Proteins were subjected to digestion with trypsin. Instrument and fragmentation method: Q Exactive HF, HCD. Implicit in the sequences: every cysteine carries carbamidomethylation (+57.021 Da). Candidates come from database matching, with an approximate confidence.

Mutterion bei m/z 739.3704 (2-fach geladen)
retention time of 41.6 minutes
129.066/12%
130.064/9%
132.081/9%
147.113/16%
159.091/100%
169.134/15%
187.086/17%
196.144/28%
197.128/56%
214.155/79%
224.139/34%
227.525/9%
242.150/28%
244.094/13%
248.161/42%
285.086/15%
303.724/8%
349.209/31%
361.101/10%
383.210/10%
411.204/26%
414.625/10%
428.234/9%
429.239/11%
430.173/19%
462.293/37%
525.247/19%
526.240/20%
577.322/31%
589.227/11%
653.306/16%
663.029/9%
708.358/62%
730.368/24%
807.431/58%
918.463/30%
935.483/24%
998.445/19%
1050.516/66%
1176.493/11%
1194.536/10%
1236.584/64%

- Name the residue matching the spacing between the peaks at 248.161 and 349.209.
  The match is threonine (T): gap 101.048, residue mass 101.048.

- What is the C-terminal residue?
  Lysine (K).

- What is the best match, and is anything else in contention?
  QLWDQVMDLTTK (confident)

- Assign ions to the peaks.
  147.11 y1
248.16 y2
349.21 y3
462.29 y4
577.32 y5
708.36 y6
807.43 y7
935.48 y8
1050.52 y9
1236.58 y10
242.15 b2
428.23 b3
918.46 y8-NH3
224.14 b2-H2O
411.20 b3-NH3
525.25 b4-H2O
653.31 b5-H2O
998.45 b8-H2O
214.16 a2
730.37 precursor-H2O 2+
244.09 DQ internal
430.17 WDQ internal
159.09 immonium W

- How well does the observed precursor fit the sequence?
  The m/z should be 739.3714 in theory, so the error is -1.4 ppm.

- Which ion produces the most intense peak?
  m/z 159.091 is assigned as immonium W, that is, the immonium ion of tryptophan.